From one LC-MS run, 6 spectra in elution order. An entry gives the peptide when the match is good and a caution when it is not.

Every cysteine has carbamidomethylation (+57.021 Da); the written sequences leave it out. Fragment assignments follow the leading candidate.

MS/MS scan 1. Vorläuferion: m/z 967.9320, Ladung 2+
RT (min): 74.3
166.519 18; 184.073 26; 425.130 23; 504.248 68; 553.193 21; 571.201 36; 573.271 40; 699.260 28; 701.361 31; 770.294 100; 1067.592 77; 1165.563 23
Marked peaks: y4 = 504.25; y10 = 1165.56; b5 = 571.20; b6 +Q = 699.26; b7 +A = 770.29; y5-H3PO4 = 573.27; y6-H3PO4 = 701.36; y10-H3PO4 = 1067.59; b4-H2O = 425.13; b5-H2O = 553.19
Potential peptides:
1. [-17.0265]-QDSEQQAPVAVKS[+79.9663]PEMK	90%

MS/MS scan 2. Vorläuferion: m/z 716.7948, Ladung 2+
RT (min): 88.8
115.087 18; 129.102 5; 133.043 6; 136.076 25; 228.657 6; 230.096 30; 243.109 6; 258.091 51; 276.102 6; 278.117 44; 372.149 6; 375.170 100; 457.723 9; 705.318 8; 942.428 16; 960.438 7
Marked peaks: y2 +CV = 278.12; y3 +P = 375.17; b6 = 705.32; b9-H3PO4 = 960.44; internal PC-CO = 230.10; internal NQ = 243.11; internal PC = 258.09; internal NQE = 372.15; imm(C(cam)) = 133.04; imm(Y) = 136.08
Potential peptides:
1. YGINQETT[+79.9663]APCV	45%
2. YGINQET[+79.9663]TAPCV	45%
Same sequence; the site is what is uncertain.

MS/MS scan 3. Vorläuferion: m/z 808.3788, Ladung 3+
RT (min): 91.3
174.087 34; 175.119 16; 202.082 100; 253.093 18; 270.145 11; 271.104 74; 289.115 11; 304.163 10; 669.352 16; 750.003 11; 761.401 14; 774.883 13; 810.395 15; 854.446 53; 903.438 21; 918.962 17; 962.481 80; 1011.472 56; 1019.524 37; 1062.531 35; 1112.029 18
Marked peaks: y1 +R = 175.12; y2 +E = 304.16; y12^2+ = 774.88; y13^2+ +A = 810.40; y15^2+ +GE = 903.44; y17^2+ +SE = 1011.47; b2 +NS = 202.08; b3 +S = 289.12; y11-H3PO4^2+ = 669.35; y15-H3PO4^2+ = 854.45; y16-H3PO4^2+ = 918.96; y17-H3PO4^2+ = 962.48; y19-H3PO4^2+ = 1062.53; b3-H2O = 271.10; a2 = 174.09
Potential peptides:
1. NSSLSEGEALIESRPPS[+79.9663]REER	50%
2. NSSLSEGEALIES[+79.9663]RPPSREER	45%
Same sequence; the site is what is uncertain.

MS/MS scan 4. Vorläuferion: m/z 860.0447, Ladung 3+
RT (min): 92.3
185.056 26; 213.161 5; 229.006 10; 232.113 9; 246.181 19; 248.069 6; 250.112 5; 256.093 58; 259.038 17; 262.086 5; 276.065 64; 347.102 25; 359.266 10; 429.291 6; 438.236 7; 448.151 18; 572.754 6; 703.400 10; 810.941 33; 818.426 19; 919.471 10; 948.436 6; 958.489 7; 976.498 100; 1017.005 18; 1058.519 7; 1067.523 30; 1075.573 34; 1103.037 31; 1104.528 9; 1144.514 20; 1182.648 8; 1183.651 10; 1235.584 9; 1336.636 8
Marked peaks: y2 +VK = 246.18; y3 +I = 359.27; y6 +TQD = 703.40; y7 +D = 818.43; y8 +T = 919.47; y9 +G = 976.50; y10 +V = 1075.57; y11 +C = 1235.58; y12 +T = 1336.64; b2 +DC = 276.07; b3 +A = 347.10; b4 +T = 448.15; y9-H2O = 958.49; y19-H3PO4^2+ = 1017.01; y20-H3PO4^2+ = 1067.52; y21-H3PO4^2+ = 1103.04; b11-H3PO4 = 1144.51; b11-H3PO4^2+ = 572.75; a2 = 248.07; internal IV = 213.16; internal TC = 262.09
Potential peptides:
1. DCATGTDRVS[+79.9663]VTCVGTDTQDIVK	70%
2. DCATGT[+79.9663]DRVSVTCVGTDTQDIVK	25%
Same sequence; the site is what is uncertain.

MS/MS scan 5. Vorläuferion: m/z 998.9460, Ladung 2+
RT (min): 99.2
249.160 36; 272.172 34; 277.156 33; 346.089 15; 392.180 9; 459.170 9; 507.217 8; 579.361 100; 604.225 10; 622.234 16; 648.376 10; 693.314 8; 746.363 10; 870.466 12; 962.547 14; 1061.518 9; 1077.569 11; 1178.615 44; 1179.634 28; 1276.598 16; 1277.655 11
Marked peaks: y2 +PR = 272.17; y5 +PPL = 579.36; y6 +S[+79.9663] = 746.36; y12 = 1276.60; b2 +YL = 277.16; b3 +D = 392.18; b4 +D = 507.22; b5 +D = 622.23; y6-H3PO4 = 648.38; y10-H3PO4 = 962.55; y11-H3PO4 = 1077.57; y12-H3PO4 = 1178.62; b5-H2O = 604.23; a2 = 249.16; internal DDD = 346.09; internal LDDD = 459.17
Potential peptides:
1. YLDDDVTDGGTVS[+79.9663]PPLPR	99%

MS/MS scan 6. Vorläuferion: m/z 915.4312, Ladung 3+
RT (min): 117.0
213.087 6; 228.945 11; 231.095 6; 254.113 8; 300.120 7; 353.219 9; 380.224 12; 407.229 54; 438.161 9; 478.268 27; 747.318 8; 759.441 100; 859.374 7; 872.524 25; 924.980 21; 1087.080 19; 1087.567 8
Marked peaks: y3 +PYK = 407.23; y4 +A = 478.27; y7 +PAI = 759.44; y7^2+ = 380.22; y8 +L = 872.52; y16^2+ = 924.98; y19^2+ +PVQ = 1087.08; b2 +ET = 231.10; b2-H2O = 213.09; b3-H2O = 300.12; internal PAIA = 353.22
Potential peptides:
1. ETSSS[+79.9663]PVQSNRDEEFVLPAIAPYK	55%
2. ETS[+79.9663]SSPVQSNRDEEFVLPAIAPYK	15%
3. ETSS[+79.9663]SPVQSNRDEEFVLPAIAPYK	10%
4. ET[+79.9663]SSSPVQSNRDEEFVLPAIAPYK	5%
Same sequence; the site is what is uncertain.

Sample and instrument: Sample: Caenorhabditis elegans. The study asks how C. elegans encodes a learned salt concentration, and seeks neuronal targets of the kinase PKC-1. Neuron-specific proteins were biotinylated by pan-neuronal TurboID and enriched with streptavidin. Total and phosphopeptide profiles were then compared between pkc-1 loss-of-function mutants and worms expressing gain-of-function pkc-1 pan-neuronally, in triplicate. Experimental condition: material: whole animals, neuronal proteins labelled by TurboID; genotype: pan-neuronal pkc-1(A160E) gain of function; pan-neuronal TurboID; time: young adult; extract: streptavidin-enriched proteins, phosphopeptides. The peptides come from proteins digested with trypsin. Spectra from Q Exactive HF, fragmentation method HCD.